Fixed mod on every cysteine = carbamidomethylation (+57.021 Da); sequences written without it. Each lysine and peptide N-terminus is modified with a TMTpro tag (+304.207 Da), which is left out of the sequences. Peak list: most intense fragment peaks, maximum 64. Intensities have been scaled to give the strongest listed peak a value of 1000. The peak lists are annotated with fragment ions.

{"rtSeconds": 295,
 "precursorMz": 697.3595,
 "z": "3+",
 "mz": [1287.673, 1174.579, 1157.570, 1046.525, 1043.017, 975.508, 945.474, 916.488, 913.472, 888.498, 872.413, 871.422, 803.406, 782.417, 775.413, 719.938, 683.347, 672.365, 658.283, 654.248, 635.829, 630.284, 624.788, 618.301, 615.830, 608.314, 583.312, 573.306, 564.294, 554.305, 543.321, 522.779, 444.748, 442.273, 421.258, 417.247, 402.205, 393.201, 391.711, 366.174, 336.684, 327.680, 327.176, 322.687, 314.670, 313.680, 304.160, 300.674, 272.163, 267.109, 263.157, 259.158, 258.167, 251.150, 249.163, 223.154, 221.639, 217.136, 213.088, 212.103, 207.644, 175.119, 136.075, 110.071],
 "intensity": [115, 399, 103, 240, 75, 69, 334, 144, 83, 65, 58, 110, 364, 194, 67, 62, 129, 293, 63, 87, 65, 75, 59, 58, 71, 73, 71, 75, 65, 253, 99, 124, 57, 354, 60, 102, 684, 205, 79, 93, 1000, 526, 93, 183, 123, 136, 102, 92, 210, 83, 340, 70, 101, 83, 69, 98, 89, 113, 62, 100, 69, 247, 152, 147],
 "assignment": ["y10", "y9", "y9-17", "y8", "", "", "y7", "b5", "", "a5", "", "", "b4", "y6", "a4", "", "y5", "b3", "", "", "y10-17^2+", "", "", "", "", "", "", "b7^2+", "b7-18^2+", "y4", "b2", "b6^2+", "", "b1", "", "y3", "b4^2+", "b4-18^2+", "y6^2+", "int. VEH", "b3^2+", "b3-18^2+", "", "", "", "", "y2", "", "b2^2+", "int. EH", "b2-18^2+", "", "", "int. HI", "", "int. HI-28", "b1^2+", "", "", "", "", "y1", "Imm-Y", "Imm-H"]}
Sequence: HTEMIQTYVEHIER
Conf.: 99%
Runners-up: none close
Modifications: only the fixed ones
Elemental formula: C85[13C]7H145N23[15N]2O28S
Error: -1.0 ppm
Matched intensity: 77%
Backbone bonds with an ion: 13 of 13
Protein: C-Jun-amino-terminal kinase-interacting protein 3 (MAPK8IP3, Q9UPT6)
Species: Homo sapiens
Neutral mass: 2089.057 Da
Stretches of unproven order: none

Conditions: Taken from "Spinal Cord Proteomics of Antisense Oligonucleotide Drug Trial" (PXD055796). The analysed material came from Homo sapiens. The sample: run type: fraction series; material: spinal cord tissue; extract: high-pH reversed-phase peptide fraction; fraction: 60. The proteins underwent trypsin digestion. Acquisition: HCD on Orbitrap Astral.